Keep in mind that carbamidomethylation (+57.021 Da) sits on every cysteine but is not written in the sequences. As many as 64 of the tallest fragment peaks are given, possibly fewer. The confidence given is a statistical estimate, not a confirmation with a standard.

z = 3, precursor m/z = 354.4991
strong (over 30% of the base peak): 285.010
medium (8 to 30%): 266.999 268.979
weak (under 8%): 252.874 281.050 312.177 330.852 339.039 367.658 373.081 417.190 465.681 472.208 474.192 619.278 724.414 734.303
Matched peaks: {"312.18": "y2", "472.21": "y3", "619.28": "y4", "734.30": "y5", "367.66": "y5^2", "417.19": "y6^2"}
ID: EVVDFCHR [90%]
Modified residues: only the fixed ones; Formula: C45H68N14O14S; Theoretical neutral mass: 1060.4760 Da; Matched intensity: 9%; Backbone bonds with an ion: 5 of 7; Protein match: D-tagatose-1,6-bisphosphate aldolase subunit GatY (gatY, Q8X4R2); Protein positions: 119-126; Taxon: Escherichia coli; Measured neutral mass: 1060.475 Da

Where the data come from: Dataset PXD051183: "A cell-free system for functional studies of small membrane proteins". Sampled organism(s): Escherichia coli. Anti-FLAG co-IP eluates in SLS, reduced with TCEP, alkylated with iodoacetamide, SP3 trypsin digestion, C18 cleanup; nanoLC C18 40 min gradient on Orbitrap Exploris 480, data-dependent MS/MS. Recorded for this sample: extract: anti-FLAG magnetic bead pull-down. Proteolysis: trypsin. Spectra from Orbitrap Exploris 480.